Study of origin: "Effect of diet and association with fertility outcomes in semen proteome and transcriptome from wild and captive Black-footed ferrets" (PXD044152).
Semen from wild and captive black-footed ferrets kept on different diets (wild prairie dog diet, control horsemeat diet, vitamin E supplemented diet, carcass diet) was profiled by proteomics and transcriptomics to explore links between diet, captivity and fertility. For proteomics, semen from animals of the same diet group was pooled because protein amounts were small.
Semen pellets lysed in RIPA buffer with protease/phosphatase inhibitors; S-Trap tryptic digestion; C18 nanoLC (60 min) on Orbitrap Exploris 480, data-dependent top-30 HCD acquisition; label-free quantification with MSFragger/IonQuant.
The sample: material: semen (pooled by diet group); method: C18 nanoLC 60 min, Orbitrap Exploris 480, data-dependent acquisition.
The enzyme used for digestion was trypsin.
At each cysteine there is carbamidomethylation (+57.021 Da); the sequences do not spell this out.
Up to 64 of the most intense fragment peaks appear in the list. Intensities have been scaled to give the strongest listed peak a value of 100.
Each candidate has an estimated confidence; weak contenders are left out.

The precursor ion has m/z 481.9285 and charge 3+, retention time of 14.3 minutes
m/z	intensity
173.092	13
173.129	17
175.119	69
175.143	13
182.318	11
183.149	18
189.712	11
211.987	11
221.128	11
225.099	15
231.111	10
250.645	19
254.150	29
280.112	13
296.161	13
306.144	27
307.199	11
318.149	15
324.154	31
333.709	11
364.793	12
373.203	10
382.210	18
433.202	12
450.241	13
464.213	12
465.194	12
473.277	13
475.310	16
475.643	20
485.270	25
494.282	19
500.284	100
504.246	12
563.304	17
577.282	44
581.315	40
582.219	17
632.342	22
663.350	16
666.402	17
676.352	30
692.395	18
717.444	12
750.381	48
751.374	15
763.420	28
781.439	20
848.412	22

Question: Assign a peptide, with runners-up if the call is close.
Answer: RHSLSISYPVER
Estimated confidence: near certain

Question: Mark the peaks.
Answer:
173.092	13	n/a
173.129	17	n/a
175.119	69	y1
175.143	13	n/a
182.318	11	n/a
183.149	18	n/a
189.712	11	n/a
211.987	11	n/a
221.128	11	n/a
225.099	15	n/a
231.111	10	n/a
250.645	19	y4^2
254.150	29	n/a
280.112	13	n/a
296.161	13	n/a
306.144	27	n/a
307.199	11	n/a
318.149	15	n/a
324.154	31	n/a
333.709	11	n/a
364.793	12	n/a
373.203	10	n/a
382.210	18	b7-H2O^2
433.202	12	n/a
450.241	13	n/a
464.213	12	n/a
465.194	12	n/a
473.277	13	n/a
475.310	16	n/a
475.643	20	n/a
485.270	25	n/a
494.282	19	b4
500.284	100	y4
504.246	12	n/a
563.304	17	b5-H2O
577.282	44	n/a
581.315	40	b5
582.219	17	n/a
632.342	22	n/a
663.350	16	y5
666.402	17	n/a
676.352	30	n/a
692.395	18	n/a
717.444	12	n/a
750.381	48	y6
751.374	15	n/a
763.420	28	b7-H2O
781.439	20	b7
848.412	22	n/a